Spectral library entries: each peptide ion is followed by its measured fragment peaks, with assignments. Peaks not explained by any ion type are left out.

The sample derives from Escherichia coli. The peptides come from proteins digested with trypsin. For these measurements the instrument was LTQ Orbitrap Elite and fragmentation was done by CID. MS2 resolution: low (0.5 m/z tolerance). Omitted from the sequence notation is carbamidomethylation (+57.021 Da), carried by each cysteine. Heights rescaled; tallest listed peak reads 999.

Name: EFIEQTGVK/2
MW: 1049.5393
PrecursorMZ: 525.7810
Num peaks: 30
246.03 37 y2
249.09 86 a2
259.10 94 b2-18
276.96 114 b2
303.09 245 y3
372.10 516 b3-18
372.97 60 b3-18 iso1
386.18 28 y4-18
387.68 311 y7(2+)
390.11 35 b3
404.15 454 y4
405.15 33 y4 iso1
501.14 298 b4-18
502.16 45 b4-18 iso1
514.20 95 y5-18
515.22 146 y5-17
516.65 579 precursor-18(2+)
519.06 53 b4
532.20 339 y5
533.32 44 y5 iso1
629.16 101 b5-18
643.28 80 y6-18
661.24 999 y6
662.20 127 y6 iso1
730.23 168 b6-18
731.38 40 b6-18 iso1
757.35 22 y7-17
774.32 268 y7
775.33 63 y7 iso1
787.31 37 b7-18
Reliability: confident, 99%

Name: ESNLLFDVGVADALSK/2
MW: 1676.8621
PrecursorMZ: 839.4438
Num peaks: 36
313.03 160 b3-18
331.18 75 b3
416.11 56 a4
418.20 50 y4
426.27 215 b4-18
444.27 83 b4
445.19 30 b4 iso1
529.21 41 a5
533.29 172 y5
539.20 252 b5-18
557.21 221 b5
558.31 71 b5 iso1
604.29 320 y6
686.38 139 b6-18 or y7-17
704.35 140 b6
705.48 44 b6 iso1
760.39 999 y8
761.39 334 y8 iso1
801.30 60 b7-18
819.56 82 b7
859.50 213 y9
860.65 64 y9 iso1
900.35 83 b8-18
918.50 165 b8
919.64 122 b8 iso1
974.46 560 y10
1057.52 65 b10-17
1074.68 101 b10
1075.68 48 b10 iso1
1103.64 38 y11-18
1121.52 817 y11
1122.55 517 y11 iso1
1145.63 83 b11
1146.52 36 b11 iso1
1234.67 272 y12
1235.62 216 y12 iso1
Reliability: confident, 99%

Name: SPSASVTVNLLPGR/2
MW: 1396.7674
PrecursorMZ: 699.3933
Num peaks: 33
253.93 29 b3-18
272.07 21 b3
310.99 24 y3-18
325.04 46 b4-18
329.07 999 y3
343.06 41 b4
425.14 25 y4-17
430.03 29 b5
442.18 431 y4
443.09 94 y4 iso1
511.14 110 b6-18
512.02 30 b6-18 iso1
529.08 89 b6
555.26 59 y5
630.20 56 b7
669.25 228 y6
690.48 205 precursor-18(2+)
711.24 52 b8-18
768.33 108 y7
769.43 42 y7 iso1
869.36 304 y8
870.36 176 y8 iso1
938.28 49 b10-18
956.33 160 b10
957.28 112 b10 iso1
968.47 66 y9
969.60 41 y9 iso1
1051.39 155 b11-18
1055.45 121 y10
1056.40 52 y10 iso1
1069.46 400 b11
1070.46 176 b11 iso1
1126.48 33 y11
Reliability: confident, 99%